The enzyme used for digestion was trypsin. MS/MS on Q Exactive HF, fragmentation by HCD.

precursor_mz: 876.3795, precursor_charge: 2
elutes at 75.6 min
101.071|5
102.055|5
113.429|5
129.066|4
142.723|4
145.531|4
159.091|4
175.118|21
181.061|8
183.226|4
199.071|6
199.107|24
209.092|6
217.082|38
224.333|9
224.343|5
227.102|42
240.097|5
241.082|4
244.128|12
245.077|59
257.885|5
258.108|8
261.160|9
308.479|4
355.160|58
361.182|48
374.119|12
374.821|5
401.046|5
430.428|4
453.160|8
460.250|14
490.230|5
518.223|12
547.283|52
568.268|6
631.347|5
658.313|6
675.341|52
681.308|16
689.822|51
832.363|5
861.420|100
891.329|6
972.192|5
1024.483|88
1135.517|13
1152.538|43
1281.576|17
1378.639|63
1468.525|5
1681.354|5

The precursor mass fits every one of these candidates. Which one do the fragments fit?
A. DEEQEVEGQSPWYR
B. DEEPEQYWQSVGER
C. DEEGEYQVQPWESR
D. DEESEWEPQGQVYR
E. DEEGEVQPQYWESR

Which one? B, DEEPEQYWQSVGER. Match counts for b and y ions: 5 for A, 14 for B, 5 for C, 5 for D and 5 for E.

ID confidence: 99%
Matched peaks: 175.118 = y1, 361.182 = y3, 460.250 = y4, 547.283 = y5, 675.341 = y6, 861.420 = y7, 1024.483 = y8, 1152.538 = y9, 1281.576 = y10, 1378.639 = y11, 689.822 = y11²⁺, 245.077 = b2, 374.119 = b3, 891.329 = b7, 658.313 = y6-NH3, 1135.517 = y9-NH3, 681.308 = y11-NH3²⁺, 453.160 = b4-H2O, 217.082 = a2, 199.107 = int. EP-CO, 209.092 = int. EP-H2O, 227.102 = int. EP, 240.097 = int. EQ-H2O, 244.128 = int. SVG, 258.108 = int. EQ, 355.160 = int. PEQ, 518.223 = int. PEQY, 832.363 = int. PEQYWQ, 101.071 = immonium Q, 102.055 = immonium E, 159.091 = immonium W